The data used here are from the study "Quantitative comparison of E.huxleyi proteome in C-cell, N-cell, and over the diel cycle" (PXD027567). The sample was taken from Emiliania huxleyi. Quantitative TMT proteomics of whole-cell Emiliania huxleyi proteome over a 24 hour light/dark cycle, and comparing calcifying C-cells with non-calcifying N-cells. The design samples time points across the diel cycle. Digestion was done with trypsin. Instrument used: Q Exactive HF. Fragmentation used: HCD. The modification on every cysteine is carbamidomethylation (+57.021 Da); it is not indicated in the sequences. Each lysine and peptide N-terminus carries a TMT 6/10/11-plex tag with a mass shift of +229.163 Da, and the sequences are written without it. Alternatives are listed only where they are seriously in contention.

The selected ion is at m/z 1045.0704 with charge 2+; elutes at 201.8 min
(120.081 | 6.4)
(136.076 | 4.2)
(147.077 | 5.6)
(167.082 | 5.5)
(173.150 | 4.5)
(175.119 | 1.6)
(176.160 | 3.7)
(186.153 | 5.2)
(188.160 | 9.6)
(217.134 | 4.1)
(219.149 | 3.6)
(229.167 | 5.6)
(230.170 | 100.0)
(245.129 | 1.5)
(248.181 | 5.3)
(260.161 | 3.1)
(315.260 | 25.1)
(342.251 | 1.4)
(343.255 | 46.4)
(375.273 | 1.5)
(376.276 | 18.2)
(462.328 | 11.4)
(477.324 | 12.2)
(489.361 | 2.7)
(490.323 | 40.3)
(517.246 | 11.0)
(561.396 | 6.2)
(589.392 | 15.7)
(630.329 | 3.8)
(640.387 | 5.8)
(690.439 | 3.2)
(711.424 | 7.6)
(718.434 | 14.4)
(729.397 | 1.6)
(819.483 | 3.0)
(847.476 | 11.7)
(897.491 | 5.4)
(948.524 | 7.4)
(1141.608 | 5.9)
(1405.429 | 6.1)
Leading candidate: LFVEETPFGEAYTK 99%
Mods: only the fixed ones
Chemical formula: C93[13C]8H151N17[15N]2O28
Precursor mass error: +3.7 ppm
Intensity explained: 81%
Cleavages seen: 11 of 13
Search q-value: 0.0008
Source protein: ferredoxin--NADP(+) reductase (EMIHUDRAFT_361737, R1FYC1)
Position in protein: 249-262
Organism: Emiliania huxleyi
Residues whose order the peaks leave open: P7-F8, G9-E10
Annotated peaks:
- cleaved tag, 230.170
- b1, 343.255
- b2, 490.323
- a1, 315.260
- y1, 376.276
- b3, 589.392
- b4, 718.434
- y2, 477.324
- b5, 847.476
- a2, 462.328
- y4, 711.424
- b6, 948.524
- immonium F, 120.081
- a3, 561.396
- y8, 1141.608
- y3, 640.387
- y6, 897.491
- immonium Y, 136.076
- internal PF-CO, 217.134
- a4, 690.439
- a5, 819.483
- internal PF, 245.129